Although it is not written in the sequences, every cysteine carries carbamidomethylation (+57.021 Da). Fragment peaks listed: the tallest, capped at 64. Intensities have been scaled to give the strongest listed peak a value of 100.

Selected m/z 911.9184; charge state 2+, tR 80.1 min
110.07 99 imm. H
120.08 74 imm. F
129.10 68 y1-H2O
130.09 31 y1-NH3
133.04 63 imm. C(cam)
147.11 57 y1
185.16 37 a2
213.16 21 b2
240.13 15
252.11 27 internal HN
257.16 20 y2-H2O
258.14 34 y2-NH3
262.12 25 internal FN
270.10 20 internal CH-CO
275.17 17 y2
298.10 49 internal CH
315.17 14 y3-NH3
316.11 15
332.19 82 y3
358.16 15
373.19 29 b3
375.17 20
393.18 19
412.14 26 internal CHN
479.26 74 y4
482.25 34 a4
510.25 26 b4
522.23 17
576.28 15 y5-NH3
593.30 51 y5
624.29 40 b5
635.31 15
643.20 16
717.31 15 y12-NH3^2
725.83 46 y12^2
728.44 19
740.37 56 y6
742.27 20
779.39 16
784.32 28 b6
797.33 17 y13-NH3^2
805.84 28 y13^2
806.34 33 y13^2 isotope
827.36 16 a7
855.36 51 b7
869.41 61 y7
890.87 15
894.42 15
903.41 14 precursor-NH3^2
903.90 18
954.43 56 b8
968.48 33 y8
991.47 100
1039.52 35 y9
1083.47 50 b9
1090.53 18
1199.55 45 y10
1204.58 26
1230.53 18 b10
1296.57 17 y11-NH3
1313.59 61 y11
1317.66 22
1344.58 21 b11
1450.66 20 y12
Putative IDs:
- VLCHNCAVEFNFGQK, 99%
Molecular formula: C79H119N23O23S2 | Matched intensity: 81% | Backbone bonds with an ion: 13 of 14 | Protein: Heterogeneous nuclear ribonucleoprotein U (Hnrnpu, Q8VEK3) | Cleavage: one end was not made by the enzyme | Order not shown by the fragments: V1-L2

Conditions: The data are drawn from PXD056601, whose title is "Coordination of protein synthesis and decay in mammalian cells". Taxon: Mus musculus. Proteolysis: trypsin. Spectra were acquired by HCD fragmentation; the instrument was Orbitrap Exploris 480.